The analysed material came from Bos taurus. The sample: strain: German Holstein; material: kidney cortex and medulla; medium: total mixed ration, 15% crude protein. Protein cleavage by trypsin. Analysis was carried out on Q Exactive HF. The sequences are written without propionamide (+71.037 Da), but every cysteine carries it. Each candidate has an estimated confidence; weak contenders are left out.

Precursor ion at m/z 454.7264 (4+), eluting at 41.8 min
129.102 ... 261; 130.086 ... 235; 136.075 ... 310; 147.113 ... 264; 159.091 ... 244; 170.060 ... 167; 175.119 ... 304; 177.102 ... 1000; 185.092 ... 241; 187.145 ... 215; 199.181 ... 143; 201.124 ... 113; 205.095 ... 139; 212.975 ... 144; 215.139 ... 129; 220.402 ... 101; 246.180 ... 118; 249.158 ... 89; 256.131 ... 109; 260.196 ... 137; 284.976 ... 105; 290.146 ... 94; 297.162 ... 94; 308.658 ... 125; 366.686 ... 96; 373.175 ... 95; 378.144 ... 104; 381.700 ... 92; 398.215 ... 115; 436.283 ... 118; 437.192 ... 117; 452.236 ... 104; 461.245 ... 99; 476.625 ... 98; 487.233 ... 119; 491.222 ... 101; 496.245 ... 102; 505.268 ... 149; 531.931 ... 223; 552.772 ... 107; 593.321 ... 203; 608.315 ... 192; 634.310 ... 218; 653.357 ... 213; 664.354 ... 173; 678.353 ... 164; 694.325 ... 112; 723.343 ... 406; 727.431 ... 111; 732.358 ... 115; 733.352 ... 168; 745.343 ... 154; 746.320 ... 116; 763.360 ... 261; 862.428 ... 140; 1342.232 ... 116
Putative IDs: {"GFQEHIIEVEESKDR": 0.99}
Formula: C78H122N22O28
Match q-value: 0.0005
From protein: Nucleoprotein TPR (TPR, A0AAA9T4R9)
Protein positions: 399-413
Fragment ions:
129.102 ... 261 unassigned; 130.086 ... 235 unassigned; 136.075 ... 310 unassigned; 147.113 ... 264 unassigned; 159.091 ... 244 unassigned; 170.060 ... 167 unassigned; 175.119 ... 304 y1; 177.102 ... 1000 a2; 185.092 ... 241 unassigned; 187.145 ... 215 unassigned; 199.181 ... 143 unassigned; 201.124 ... 113 unassigned; 205.095 ... 139 b2; 212.975 ... 144 unassigned; 215.139 ... 129 unassigned; 220.402 ... 101 unassigned; 246.180 ... 118 unassigned; 249.158 ... 89 unassigned; 256.131 ... 109 unassigned; 260.196 ... 137 unassigned; 284.976 ... 105 unassigned; 290.146 ... 94 y2; 297.162 ... 94 unassigned; 308.658 ... 125 y5-H2O^2+; 366.686 ... 96 unassigned; 373.175 ... 95 y6-H2O^2+; 378.144 ... 104 unassigned; 381.700 ... 92 unassigned; 398.215 ... 115 unassigned; 436.283 ... 118 unassigned; 437.192 ... 117 unassigned; 452.236 ... 104 y11^3+; 461.245 ... 99 unassigned; 476.625 ... 98 unassigned; 487.233 ... 119 y8-H2O^2+; 491.222 ... 101 unassigned; 496.245 ... 102 y8^2+; 505.268 ... 149 y4; 531.931 ... 223 unassigned; 552.772 ... 107 y9^2+; 593.321 ... 203 unassigned; 608.315 ... 192 unassigned; 634.310 ... 218 y5; 653.357 ... 213 unassigned; 664.354 ... 173 unassigned; 678.353 ... 164 unassigned; 694.325 ... 112 b6-H2O; 723.343 ... 406 unassigned; 727.431 ... 111 unassigned; 732.358 ... 115 unassigned; 733.352 ... 168 unassigned; 745.343 ... 154 y6-H2O; 746.320 ... 116 y6-NH3; 763.360 ... 261 y6; 862.428 ... 140 y7; 1342.232 ... 116 unassigned